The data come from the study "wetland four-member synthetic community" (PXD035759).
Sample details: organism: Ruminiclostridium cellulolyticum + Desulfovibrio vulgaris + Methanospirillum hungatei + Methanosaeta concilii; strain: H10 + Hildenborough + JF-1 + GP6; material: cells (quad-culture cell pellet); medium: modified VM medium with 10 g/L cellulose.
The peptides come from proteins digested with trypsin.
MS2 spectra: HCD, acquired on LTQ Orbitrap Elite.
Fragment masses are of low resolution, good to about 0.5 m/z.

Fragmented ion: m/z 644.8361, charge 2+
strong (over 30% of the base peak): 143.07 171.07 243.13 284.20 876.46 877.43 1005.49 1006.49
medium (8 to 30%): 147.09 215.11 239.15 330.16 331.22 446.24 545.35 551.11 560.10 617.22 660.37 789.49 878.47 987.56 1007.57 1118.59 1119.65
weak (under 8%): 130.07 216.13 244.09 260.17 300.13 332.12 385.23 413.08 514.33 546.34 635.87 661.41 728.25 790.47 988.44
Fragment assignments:
- 147.09: y1 +K
- 260.17: y2 +I
- 331.22: y3 +A
- 446.24: y4 +D
- 545.35: y5 +V
- 660.37: y6 +D
- 789.49: y7 +E
- 876.46: y8 +S
- 1005.49: y9 +E
- 1118.59: y10 +L
- 560.10: y10++
- 171.07: b2 +GL
- 284.20: b3 +L
- 130.07: y1-NH3
- 243.13: y2-NH3
- 987.56: y9-H2O
- 143.07: a2
- 385.23: a4
- 635.87: prec-H2O++
- 661.41: y6 isotope
- 790.47: y7 isotope
- 877.43: y8 isotope
- 1006.49: y9 isotope
- 1119.65: y10 isotope
Best candidate: GLLESEDVDAIK (99%)
Molecular formula: C55H93N13O22; Intensity explained: 80%; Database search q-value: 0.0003; Species: Nitratidesulfovibrio vulgaris; Observed mass: 1287.658 Da; Stretches of unproven order: G1-L2